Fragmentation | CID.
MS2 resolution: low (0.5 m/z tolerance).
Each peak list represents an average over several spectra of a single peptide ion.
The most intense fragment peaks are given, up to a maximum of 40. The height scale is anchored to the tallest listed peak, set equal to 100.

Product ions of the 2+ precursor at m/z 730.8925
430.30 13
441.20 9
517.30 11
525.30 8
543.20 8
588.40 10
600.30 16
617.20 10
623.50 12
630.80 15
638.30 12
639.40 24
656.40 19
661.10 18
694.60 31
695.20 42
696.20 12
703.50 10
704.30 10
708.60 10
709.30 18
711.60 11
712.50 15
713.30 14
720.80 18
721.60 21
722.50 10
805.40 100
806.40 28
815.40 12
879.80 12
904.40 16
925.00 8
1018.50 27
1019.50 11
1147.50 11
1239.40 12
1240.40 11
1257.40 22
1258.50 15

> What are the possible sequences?
ISLENVGC(cam)ASLIGK [firm, 99%]

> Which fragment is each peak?
y8 805.40; b7-H2O 695.20; y8 13C 806.40; y10 1018.50; b6-NH3 639.40; b6 656.40; y9 904.40; y12++ 630.80; y4 430.30; b6-H2O 638.30; b7-H2O 13C 696.20; y11 1147.50; y5 517.30; y10 13C 1019.50; y6 588.40

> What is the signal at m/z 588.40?
The identity of the m/z 588.40 peak is y6: the last 6 residues (ASLIGK), charge 1+.

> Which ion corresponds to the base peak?
m/z 805.40 is assigned as y8, that is, the last 8 residues (GCASLIGK), charge 1+.

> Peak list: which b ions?
b6.